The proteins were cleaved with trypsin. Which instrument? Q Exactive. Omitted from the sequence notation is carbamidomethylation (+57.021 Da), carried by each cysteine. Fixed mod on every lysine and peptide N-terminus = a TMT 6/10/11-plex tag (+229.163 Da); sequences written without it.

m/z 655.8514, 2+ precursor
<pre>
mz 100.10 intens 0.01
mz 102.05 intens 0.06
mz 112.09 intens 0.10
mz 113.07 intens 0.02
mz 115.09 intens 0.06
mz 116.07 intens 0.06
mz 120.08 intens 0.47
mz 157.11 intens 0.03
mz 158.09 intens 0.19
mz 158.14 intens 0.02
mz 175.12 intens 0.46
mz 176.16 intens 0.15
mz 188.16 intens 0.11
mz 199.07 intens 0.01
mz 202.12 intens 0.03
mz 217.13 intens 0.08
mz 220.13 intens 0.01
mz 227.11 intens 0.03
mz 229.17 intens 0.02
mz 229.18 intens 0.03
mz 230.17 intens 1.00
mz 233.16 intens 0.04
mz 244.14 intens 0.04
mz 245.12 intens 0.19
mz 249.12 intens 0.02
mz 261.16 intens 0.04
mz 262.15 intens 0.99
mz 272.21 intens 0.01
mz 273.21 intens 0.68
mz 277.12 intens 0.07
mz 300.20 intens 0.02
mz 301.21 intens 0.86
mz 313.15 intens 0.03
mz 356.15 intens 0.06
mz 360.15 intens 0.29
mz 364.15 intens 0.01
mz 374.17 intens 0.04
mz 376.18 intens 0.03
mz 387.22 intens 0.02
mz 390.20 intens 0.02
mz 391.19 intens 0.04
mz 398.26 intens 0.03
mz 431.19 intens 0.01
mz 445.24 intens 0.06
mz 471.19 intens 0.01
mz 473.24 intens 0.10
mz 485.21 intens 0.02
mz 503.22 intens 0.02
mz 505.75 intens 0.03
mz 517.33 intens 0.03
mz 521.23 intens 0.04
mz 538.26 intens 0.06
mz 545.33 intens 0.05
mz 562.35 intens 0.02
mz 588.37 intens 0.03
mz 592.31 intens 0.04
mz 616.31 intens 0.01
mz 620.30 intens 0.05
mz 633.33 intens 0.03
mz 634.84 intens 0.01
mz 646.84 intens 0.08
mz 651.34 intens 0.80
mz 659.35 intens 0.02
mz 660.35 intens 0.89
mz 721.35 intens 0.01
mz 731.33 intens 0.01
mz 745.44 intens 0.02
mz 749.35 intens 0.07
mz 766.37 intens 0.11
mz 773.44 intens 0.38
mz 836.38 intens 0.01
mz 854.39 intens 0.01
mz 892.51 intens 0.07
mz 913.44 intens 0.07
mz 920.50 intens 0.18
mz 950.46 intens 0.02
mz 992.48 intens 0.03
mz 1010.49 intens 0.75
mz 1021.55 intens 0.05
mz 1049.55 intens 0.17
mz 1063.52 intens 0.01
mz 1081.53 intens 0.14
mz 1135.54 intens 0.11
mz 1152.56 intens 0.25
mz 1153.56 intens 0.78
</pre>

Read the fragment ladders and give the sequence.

The precursor appears at m/z 655.8514 with charge 2+; its neutral mass is 1309.688 Da.

Beginning at water plus a proton (19.018), read the y ions from the C-terminus:
y1 175.12: +156.10 = R
y2 262.15: +87.03 = S
y3 391.19: +129.04 = E
y4 538.26: +147.07 = F
y5 651.34: +113.08 = L/I
y6 766.37: +115.03 = D
y7 913.44: +147.07 = F
y8 1010.49: +97.05 = P
MH+ exceeds the last y ion by 300.21, corresponding to A with the terminal +229.16

Beginning at a proton (1.007), read the b ions from the N-terminus:
b1 301.21: +300.20 = A with the terminal +229.16
b2 398.26: +97.05 = P
b3 545.33: +147.07 = F
b4 660.35: +115.02 = D
b5 773.44: +113.09 = L/I
b6 920.50: +147.06 = F
b7 1049.55: +129.05 = E
(MH+ - H2O) less the final b ion: 243.13 = tentatively R + S, order unknown

The peptide APFDLFESR is the match, with a theoretical mass of 1309.687 Da. Telling L from I takes more than these masses.

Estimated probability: 99%
What each peak is:
102.05  immonium E
112.09  immonium R-NH3
120.08  immonium F
157.11  y1-H2O
158.09  y1-NH3
175.12  y1
230.17  cleaved tag
233.16  int LF-CO
244.14  y2-H2O
245.12  y2-NH3
249.12  int FE-CO
261.16  int LF
262.15  y2
273.21  a1
277.12  int FE
301.21  b1
360.15  int PFD
364.15  int FES
374.17  y3-NH3
376.18  int FDL
390.20  int LFE
391.19  y3
398.26  b2
473.24  int PFDL
505.75  y8(2+)
517.33  a3
521.23  y4-NH3
538.26  y4
545.33  b3
620.30  int PFDLF
633.33  y5-H2O
646.84  precursor-H2O(2+)
651.34  y5
660.35  b4
745.44  a5
749.35  y6-NH3
766.37  y6
773.44  b5
892.51  a6
913.44  y7
920.50  b6
992.48  y8-H2O
1010.49  y8
1021.55  a7
1049.55  b7